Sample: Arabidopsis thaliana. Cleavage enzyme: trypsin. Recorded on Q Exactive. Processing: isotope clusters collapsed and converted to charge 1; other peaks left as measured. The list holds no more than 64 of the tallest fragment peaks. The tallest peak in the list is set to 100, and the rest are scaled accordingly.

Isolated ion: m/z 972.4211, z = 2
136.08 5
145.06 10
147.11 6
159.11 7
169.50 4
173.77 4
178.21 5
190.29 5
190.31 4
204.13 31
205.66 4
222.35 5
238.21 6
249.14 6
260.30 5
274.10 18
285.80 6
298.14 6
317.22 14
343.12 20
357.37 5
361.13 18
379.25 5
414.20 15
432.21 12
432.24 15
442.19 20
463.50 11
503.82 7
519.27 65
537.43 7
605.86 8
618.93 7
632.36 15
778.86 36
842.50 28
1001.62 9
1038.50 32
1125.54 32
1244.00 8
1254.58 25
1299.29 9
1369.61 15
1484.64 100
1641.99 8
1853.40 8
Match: SGESVDDESENYLSDLGK
Assignment confidence: 99%
Other candidates: nothing close
Elemental formula: C79H122N20O37
Cleavages seen: 14 of 17
Measured neutral mass: 1942.828 Da
Fragment assignments:
136.08 5 imm. Y
145.06 10 b2
147.11 6 y1
159.11 7 ?
169.50 4 ?
173.77 4 ?
178.21 5 ?
190.29 5 ?
190.31 4 ?
204.13 31 y2
205.66 4 ?
222.35 5 ?
238.21 6 ?
249.14 6 ?
260.30 5 ?
274.10 18 b3
285.80 6 ?
298.14 6 ?
317.22 14 y3
343.12 20 b4-H2O
357.37 5 ?
361.13 18 b4
379.25 5 ?
414.20 15 ?
432.21 12 ?
432.24 15 y4
442.19 20 b5-H2O
463.50 11 ?
503.82 7 ?
519.27 65 y5
537.43 7 ?
605.86 8 ?
618.93 7 ?
632.36 15 y6
778.86 36 ?
842.50 28 ?
1001.62 9 ?
1038.50 32 y9
1125.54 32 y10
1244.00 8 ?
1254.58 25 y11
1299.29 9 ?
1369.61 15 y12
1484.64 100 y13
1641.99 8 ?
1853.40 8 ?